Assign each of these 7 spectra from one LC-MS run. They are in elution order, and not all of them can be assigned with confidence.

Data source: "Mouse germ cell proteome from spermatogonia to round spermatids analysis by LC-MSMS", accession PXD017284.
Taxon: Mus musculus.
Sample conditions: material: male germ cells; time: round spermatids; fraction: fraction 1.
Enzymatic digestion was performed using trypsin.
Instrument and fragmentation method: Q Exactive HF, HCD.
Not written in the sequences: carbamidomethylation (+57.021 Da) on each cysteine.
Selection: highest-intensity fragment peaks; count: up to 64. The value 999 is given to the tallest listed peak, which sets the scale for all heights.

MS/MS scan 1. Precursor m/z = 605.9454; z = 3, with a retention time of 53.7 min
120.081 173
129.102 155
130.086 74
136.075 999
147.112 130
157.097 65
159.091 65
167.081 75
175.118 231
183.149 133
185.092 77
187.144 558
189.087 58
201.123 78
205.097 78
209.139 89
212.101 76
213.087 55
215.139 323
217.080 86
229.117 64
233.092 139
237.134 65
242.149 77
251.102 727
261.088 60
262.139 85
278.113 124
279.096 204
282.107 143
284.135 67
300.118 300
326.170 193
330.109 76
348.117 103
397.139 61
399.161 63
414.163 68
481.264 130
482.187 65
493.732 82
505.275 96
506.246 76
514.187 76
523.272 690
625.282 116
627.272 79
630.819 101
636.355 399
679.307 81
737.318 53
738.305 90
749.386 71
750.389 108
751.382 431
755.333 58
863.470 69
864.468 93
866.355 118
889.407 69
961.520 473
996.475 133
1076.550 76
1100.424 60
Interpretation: NYYN(deam)PSDPIDIPNHR - 0.75; or N(deam)YYNPSDPIDIPNHR - 0.20
Protein: Piwi-like protein 1 (Piwil1, Q9JMB7); Precursor neutral mass: 1814.814 Da
Labelled peaks under the best match:
120.081 173 ?
129.102 155 ?
130.086 74 ?
136.075 999 imm(Y)
147.112 130 ?
157.097 65 int. PS-CO
159.091 65 ?
167.081 75 int. PS-H2O
175.118 231 y1
183.149 133 ?
185.092 77 int. PS
187.144 558 ?
189.087 58 ?
201.123 78 int. ID-CO
205.097 78 y3-NH3 2+
209.139 89 ?
212.101 76 int. PN
213.087 55 int. N(deam)P
215.139 323 ?
217.080 86 ?
229.117 64 int. ID
233.092 139 ?
237.134 65 ?
242.149 77 ?
251.102 727 int. YN(deam)-CO
261.088 60 b2-NH3
262.139 85 y4 2+
278.113 124 b2
279.096 204 int. YN(deam)
282.107 143 int. N(deam)PS-H2O
284.135 67 ?
300.118 300 int. N(deam)PS
326.170 193 int. DPI
330.109 76 ?
348.117 103 ?
397.139 61 ?
399.161 63 ?
414.163 68 ?
481.264 130 y8 2+
482.187 65 ?
493.732 82 ?
505.275 96 ?
506.246 76 y4-NH3
514.187 76 ?
523.272 690 y4
625.282 116 int. PSDPID
627.272 79 ?
630.819 101 y11 2+
636.355 399 y5
679.307 81 ?
737.318 53 ?
738.305 90 ?
749.386 71 ?
750.389 108 ?
751.382 431 y6
755.333 58 ?
863.470 69 ?
864.468 93 y7
866.355 118 ?
889.407 69 ?
961.520 473 y8
996.475 133 ?
1076.550 76 y9
1100.424 60 ?

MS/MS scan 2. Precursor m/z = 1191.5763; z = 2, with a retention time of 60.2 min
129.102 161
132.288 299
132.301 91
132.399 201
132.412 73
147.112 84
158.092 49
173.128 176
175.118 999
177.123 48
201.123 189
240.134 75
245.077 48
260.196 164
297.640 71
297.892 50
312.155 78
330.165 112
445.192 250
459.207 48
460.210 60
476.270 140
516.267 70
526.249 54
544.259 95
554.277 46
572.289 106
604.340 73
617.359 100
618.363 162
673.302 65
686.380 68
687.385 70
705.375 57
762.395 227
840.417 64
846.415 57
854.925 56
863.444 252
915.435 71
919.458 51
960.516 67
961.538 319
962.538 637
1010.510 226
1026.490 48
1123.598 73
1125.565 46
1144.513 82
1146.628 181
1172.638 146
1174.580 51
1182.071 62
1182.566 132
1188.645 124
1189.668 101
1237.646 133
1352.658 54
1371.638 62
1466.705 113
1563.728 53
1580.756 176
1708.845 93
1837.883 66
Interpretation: SLEDVEKNNDNLFTGTQSELK at M+1 - 0.99
Protein: Synaptonemal complex protein 3 (Sycp3, P70281); Precursor neutral mass: 2381.138 Da (M+1 peak); Residues whose order the peaks leave open: S1-L2, T16-Q17, S18-E19
Labelled peaks:
129.102 161 y1-H2O
132.288 299 ?
132.301 91 ?
132.399 201 ?
132.412 73 ?
147.112 84 y1
158.092 49 ?
173.128 176 a2
175.118 999 ?
177.123 48 ?
201.123 189 b2
240.134 75 ?
245.077 48 int. ED
260.196 164 y2
297.640 71 ?
297.892 50 ?
312.155 78 b3-H2O
330.165 112 b3
445.192 250 b4
459.207 48 ?
460.210 60 ?
476.270 140 y4
516.267 70 a5
526.249 54 b5-H2O
544.259 95 b5
554.277 46 ?
572.289 106 ?
604.340 73 ?
617.359 100 ?
618.363 162 ?
673.302 65 b6
686.380 68 ?
687.385 70 ?
705.375 57 y6
762.395 227 y7
840.417 64 ?
846.415 57 y8-NH3
854.925 56 y15 2+
863.444 252 y8
915.435 71 b8
919.458 51 y16 2+
960.516 67 ?
961.538 319 ?
962.538 637 ?
1010.510 226 y9
1026.490 48 y18 2+
1123.598 73 y10
1125.565 46 ?
1144.513 82 b10
1146.628 181 ?
1172.638 146 ?
1174.580 51 ?
1182.071 62 p-H2O 2+
1182.566 132 p-NH3 2+
1188.645 124 ?
1189.668 101 ?
1237.646 133 y11
1352.658 54 y12
1371.638 62 b12
1466.705 113 y13
1563.728 53 y14-NH3
1580.756 176 y14
1708.845 93 y15
1837.883 66 y16

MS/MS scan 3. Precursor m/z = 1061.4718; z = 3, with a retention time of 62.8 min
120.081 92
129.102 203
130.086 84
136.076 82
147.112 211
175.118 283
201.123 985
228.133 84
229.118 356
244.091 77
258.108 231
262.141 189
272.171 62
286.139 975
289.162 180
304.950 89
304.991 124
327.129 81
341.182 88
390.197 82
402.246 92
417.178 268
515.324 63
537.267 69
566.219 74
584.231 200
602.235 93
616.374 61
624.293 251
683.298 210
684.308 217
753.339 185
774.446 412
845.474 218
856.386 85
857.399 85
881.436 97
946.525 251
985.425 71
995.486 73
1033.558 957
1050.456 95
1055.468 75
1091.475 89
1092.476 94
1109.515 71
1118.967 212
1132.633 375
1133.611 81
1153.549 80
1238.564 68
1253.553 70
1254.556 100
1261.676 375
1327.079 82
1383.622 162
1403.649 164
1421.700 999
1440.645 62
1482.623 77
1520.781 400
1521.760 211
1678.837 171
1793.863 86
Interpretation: DIGMLNTSLHATANEMDEENNKESFQDK at M+1 - 0.95; or DIGMLN(deam)TSLHATANEMDEENNKESFQDK - 0.05
Protein: F-box only protein 30 (Fbxo30, Q8BJL1); Precursor neutral mass: 3181.394 Da (M+1 peak); Residues whose order the peaks leave open: D1-I2, L5-L9, T12-M16
Labelled peaks under the best match:
120.081 92 imm(F)
129.102 203 y1-H2O
130.086 84 y1-NH3
136.076 82 ?
147.112 211 y1
175.118 283 ?
201.123 985 a2
228.133 84 int. LN
229.118 356 b2
244.091 77 int. NE
258.108 231 ?
262.141 189 y2
272.171 62 ?
286.139 975 b3
289.162 180 ?
304.950 89 ?
304.991 124 ?
327.129 81 ?
341.182 88 ?
390.197 82 y3
402.246 92 ?
417.178 268 b4
515.324 63 ?
537.267 69 y4
566.219 74 ?
584.231 200 ?
602.235 93 ?
616.374 61 ?
624.293 251 y5
683.298 210 ?
684.308 217 y11 2+
753.339 185 y6
774.446 412 ?
845.474 218 ?
856.386 85 ?
857.399 85 ?
881.436 97 y7
946.525 251 ?
985.425 71 ?
995.486 73 y8
1033.558 957 ?
1050.456 95 y18 2+
1055.468 75 p-NH3 3+
1091.475 89 ?
1092.476 94 y9-NH3
1109.515 71 y9
1118.967 212 y19 2+
1132.633 375 ?
1133.611 81 ?
1153.549 80 b11
1238.564 68 y10
1253.553 70 ?
1254.556 100 ?
1261.676 375 ?
1327.079 82 ?
1383.622 162 ?
1403.649 164 ?
1421.700 999 b14-H2O
1440.645 62 ?
1482.623 77 y12
1520.781 400 ?
1521.760 211 ?
1678.837 171 ?
1793.863 86 ?

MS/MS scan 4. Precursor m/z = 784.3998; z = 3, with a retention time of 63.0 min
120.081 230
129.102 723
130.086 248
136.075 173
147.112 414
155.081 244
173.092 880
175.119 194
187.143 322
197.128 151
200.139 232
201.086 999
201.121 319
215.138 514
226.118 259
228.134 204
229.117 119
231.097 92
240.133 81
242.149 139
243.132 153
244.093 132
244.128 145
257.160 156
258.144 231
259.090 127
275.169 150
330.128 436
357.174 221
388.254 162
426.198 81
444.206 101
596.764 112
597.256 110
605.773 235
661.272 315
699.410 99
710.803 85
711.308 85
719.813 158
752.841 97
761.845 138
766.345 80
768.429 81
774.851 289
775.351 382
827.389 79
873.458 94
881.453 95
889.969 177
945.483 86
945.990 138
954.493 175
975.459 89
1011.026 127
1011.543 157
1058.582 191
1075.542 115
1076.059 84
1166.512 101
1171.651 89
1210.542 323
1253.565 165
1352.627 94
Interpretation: AEELENELNHLGKENELLQK at M+1 - 0.99
Protein: Girdin (Ccdc88a, Q5SNZ0); Precursor neutral mass: 2350.178 Da (M+1 peak); Residues whose order the peaks leave open: A1-E2, N6-E7, L8-H10, G12-K13, E14-L17
Labelled peaks:
120.081 230 ?
129.102 723 y1-H2O
130.086 248 y1-NH3
136.075 173 ?
147.112 414 y1
155.081 244 ?
173.092 880 a2
175.119 194 ?
187.143 322 ?
197.128 151 ?
200.139 232 ?
201.086 999 b2
201.121 319 ?
215.138 514 ?
226.118 259 ?
228.134 204 ?
229.117 119 ?
231.097 92 ?
240.133 81 ?
242.149 139 ?
243.132 153 ?
244.093 132 ?
244.128 145 ?
257.160 156 y2-H2O
258.144 231 y2-NH3
259.090 127 ?
275.169 150 y2
330.128 436 b3
357.174 221 int. LEN
388.254 162 y3
426.198 81 ?
444.206 101 ?
596.764 112 ?
597.256 110 ?
605.773 235 ?
661.272 315 ?
699.410 99 ?
710.803 85 ?
711.308 85 ?
719.813 158 ?
752.841 97 ?
761.845 138 ?
766.345 80 ?
768.429 81 y13 2+
774.851 289 ?
775.351 382 ?
827.389 79 ?
873.458 94 y7
881.453 95 y15-NH3 2+
889.969 177 y15 2+
945.483 86 y16-H2O 2+
945.990 138 y16-NH3 2+
954.493 175 y16 2+
975.459 89 ?
1011.026 127 y17 2+
1011.543 157 ?
1058.582 191 y9
1075.542 115 y18 2+
1076.059 84 ?
1166.512 101 ?
1171.651 89 y10
1210.542 323 ?
1253.565 165 ?
1352.627 94 ?

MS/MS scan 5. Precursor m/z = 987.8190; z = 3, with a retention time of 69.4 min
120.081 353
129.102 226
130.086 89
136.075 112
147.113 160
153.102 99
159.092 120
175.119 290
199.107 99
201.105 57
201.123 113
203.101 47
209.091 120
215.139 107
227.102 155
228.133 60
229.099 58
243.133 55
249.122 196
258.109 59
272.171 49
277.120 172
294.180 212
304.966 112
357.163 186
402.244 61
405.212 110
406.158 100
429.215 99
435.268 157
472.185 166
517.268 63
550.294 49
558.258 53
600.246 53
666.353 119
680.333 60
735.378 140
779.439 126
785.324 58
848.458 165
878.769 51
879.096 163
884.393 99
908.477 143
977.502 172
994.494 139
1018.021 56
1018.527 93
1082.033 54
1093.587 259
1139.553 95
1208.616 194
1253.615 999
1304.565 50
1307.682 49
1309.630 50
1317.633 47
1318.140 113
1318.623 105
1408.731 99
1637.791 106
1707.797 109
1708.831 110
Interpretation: EPVPMQDQGQVLNDTVDGKEIYNTIR at M+2 - 0.99
Protein: Ras GTPase-activating protein 1 (Rasa1, E9PYG6); Precursor neutral mass: 2960.435 Da (M+2 peak); Residues whose order the peaks leave open: E1-P2, P4-Q6, G9-L12, N13-D14, G18-K19, Y22-I25
Labelled peaks:
120.081 353 ?
129.102 226 ?
130.086 89 ?
136.075 112 imm(Y)
147.113 160 ?
153.102 99 ?
159.092 120 ?
175.119 290 y1
199.107 99 a2
201.105 57 ?
201.123 113 ?
203.101 47 ?
209.091 120 b2-H2O
215.139 107 ?
227.102 155 b2
228.133 60 ?
229.099 58 ?
243.133 55 ?
249.122 196 ?
258.109 59 ?
272.171 49 ?
277.120 172 ?
294.180 212 int. PVP
304.966 112 ?
357.163 186 ?
402.244 61 ?
405.212 110 b4-H2O
406.158 100 ?
429.215 99 ?
435.268 157 ?
472.185 166 int. PMQD
517.268 63 ?
550.294 49 ?
558.258 53 ?
600.246 53 ?
666.353 119 y5
680.333 60 ?
735.378 140 ?
779.439 126 y6
785.324 58 ?
848.458 165 ?
878.769 51 ?
879.096 163 ?
884.393 99 ?
908.477 143 y7
977.502 172 ?
994.494 139 ?
1018.021 56 y18 2+
1018.527 93 y18 2+ isotope
1082.033 54 y19 2+
1093.587 259 y9
1139.553 95 y20 2+
1208.616 194 y10
1253.615 999 ?
1304.565 50 ?
1307.682 49 y11
1309.630 50 ?
1317.633 47 y23 2+
1318.140 113 y23 2+ isotope
1318.623 105 ?
1408.731 99 y12
1637.791 106 y14
1707.797 109 ?
1708.831 110 ?

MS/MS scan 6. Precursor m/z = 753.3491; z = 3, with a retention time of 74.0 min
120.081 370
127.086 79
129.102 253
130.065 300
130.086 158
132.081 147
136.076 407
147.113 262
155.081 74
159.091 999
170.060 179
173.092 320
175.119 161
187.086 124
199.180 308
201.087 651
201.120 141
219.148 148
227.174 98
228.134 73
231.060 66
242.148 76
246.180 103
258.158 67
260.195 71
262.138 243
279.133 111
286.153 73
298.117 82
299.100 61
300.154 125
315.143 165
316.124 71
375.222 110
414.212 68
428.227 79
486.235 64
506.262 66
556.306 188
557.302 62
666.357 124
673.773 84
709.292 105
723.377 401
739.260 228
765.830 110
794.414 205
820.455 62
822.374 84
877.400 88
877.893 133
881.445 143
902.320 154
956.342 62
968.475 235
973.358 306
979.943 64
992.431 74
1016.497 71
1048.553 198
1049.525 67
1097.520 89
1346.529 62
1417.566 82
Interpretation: AEVWQLLAGCHDNQEMLDK at M+1 - 0.99
Protein: Rab GTPase-activating protein 1-like (Rabgap1l, A6H6A9); Precursor neutral mass: 2257.025 Da (M+1 peak); Residues whose order the peaks leave open: A1-E2, G9-H11, N13-E15
Labelled peaks:
120.081 370 ?
127.086 79 ?
129.102 253 y1-H2O
130.065 300 ?
130.086 158 y1-NH3
132.081 147 ?
136.076 407 ?
147.113 262 y1
155.081 74 ?
159.091 999 imm(W)
170.060 179 ?
173.092 320 a2
175.119 161 ?
187.086 124 ?
199.180 308 ?
201.087 651 b2
201.120 141 ?
219.148 148 ?
227.174 98 ?
228.134 73 ?
231.060 66 ?
242.148 76 int. LAG
246.180 103 ?
258.158 67 ?
260.195 71 ?
262.138 243 y2
279.133 111 ?
286.153 73 ?
298.117 82 ?
299.100 61 ?
300.154 125 b3
315.143 165 ?
316.124 71 ?
375.222 110 y3
414.212 68 int. VWQ
428.227 79 int. WQL
486.235 64 b4
506.262 66 y4
556.306 188 ?
557.302 62 ?
666.357 124 ?
673.773 84 y11 2+
709.292 105 y12 2+
723.377 401 ?
739.260 228 ?
765.830 110 y13 2+
794.414 205 ?
820.455 62 ?
822.374 84 y14 2+
877.400 88 y7
877.893 133 y15-NH3 2+
881.445 143 ?
902.320 154 ?
956.342 62 ?
968.475 235 ?
973.358 306 ?
979.943 64 ?
992.431 74 y8
1016.497 71 ?
1048.553 198 ?
1049.525 67 ?
1097.520 89 ?
1346.529 62 y11
1417.566 82 y12

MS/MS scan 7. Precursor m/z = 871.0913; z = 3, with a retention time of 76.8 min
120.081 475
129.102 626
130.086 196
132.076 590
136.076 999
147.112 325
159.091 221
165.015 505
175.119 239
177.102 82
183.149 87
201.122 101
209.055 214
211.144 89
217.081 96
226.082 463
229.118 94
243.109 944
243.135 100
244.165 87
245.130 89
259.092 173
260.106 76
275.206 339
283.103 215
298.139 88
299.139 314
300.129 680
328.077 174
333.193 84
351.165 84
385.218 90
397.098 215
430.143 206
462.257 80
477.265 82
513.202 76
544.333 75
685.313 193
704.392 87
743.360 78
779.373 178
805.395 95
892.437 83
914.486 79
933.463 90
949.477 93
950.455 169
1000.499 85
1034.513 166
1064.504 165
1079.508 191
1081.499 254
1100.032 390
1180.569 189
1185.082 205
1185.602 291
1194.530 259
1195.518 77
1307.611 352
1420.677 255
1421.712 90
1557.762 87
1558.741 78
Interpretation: NQGIAQEEALHLIDEMDLNSDKK - 0.99
Protein: Reticulocalbin-2 (Rcn2, Q8BP92); Precursor neutral mass: 2610.252 Da; Residues whose order the peaks leave open: N1-Q2, E7-L10, M16-D17, L18-N19, S20-D21
Labelled peaks:
120.081 475 ?
129.102 626 y1-H2O
130.086 196 y1-NH3
132.076 590 ?
136.076 999 ?
147.112 325 y1
159.091 221 ?
165.015 505 ?
175.119 239 ?
177.102 82 ?
183.149 87 ?
201.122 101 int. ID-CO
209.055 214 ?
211.144 89 ?
217.081 96 ?
226.082 463 b2-NH3
229.118 94 int. ID
243.109 944 b2
243.135 100 ?
244.165 87 ?
245.130 89 ?
259.092 173 int. EE
260.106 76 ?
275.206 339 y2
283.103 215 b3-NH3
298.139 88 ?
299.139 314 ?
300.129 680 b3
328.077 174 ?
333.193 84 ?
351.165 84 ?
385.218 90 ?
397.098 215 ?
430.143 206 ?
462.257 80 ?
477.265 82 y4
513.202 76 ?
544.333 75 ?
685.313 193 ?
704.392 87 y6
743.360 78 ?
779.373 178 y13 2+
805.395 95 ?
892.437 83 ?
914.486 79 ?
933.463 90 ?
949.477 93 ?
950.455 169 y8
1000.499 85 y17 2+
1034.513 166 ?
1064.504 165 y18 2+
1079.508 191 y9
1081.499 254 ?
1100.032 390 y19 2+
1180.569 189 ?
1185.082 205 y21 2+
1185.602 291 ?
1194.530 259 y10
1195.518 77 ?
1307.611 352 y11
1420.677 255 y12
1421.712 90 ?
1557.762 87 y13
1558.741 78 ?